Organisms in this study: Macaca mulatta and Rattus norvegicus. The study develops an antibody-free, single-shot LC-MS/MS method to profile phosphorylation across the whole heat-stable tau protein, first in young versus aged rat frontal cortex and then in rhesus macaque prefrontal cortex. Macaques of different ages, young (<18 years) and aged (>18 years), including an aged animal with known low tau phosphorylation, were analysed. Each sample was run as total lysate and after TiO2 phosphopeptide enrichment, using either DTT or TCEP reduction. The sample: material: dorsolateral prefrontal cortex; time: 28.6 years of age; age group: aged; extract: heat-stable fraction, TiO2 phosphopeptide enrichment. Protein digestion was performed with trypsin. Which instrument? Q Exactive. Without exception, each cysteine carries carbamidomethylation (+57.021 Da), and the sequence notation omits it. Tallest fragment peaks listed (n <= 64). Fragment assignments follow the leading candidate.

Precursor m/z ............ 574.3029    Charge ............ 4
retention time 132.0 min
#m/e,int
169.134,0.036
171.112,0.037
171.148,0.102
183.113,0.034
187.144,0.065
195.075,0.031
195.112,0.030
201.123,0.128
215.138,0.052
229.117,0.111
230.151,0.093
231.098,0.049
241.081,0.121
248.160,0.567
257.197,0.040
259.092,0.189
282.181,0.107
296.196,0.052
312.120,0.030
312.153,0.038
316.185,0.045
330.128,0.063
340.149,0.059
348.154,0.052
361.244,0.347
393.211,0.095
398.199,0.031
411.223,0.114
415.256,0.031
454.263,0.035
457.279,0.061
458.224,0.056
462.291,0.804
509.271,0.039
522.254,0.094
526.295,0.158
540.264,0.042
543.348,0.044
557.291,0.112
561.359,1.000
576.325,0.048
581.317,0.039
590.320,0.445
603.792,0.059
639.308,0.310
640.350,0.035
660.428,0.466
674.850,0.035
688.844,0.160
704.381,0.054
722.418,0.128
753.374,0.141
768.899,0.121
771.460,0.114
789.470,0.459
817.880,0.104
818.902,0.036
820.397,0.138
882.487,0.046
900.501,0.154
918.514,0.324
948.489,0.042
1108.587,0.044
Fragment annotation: no ion series assigned
Candidate peptides: no confident match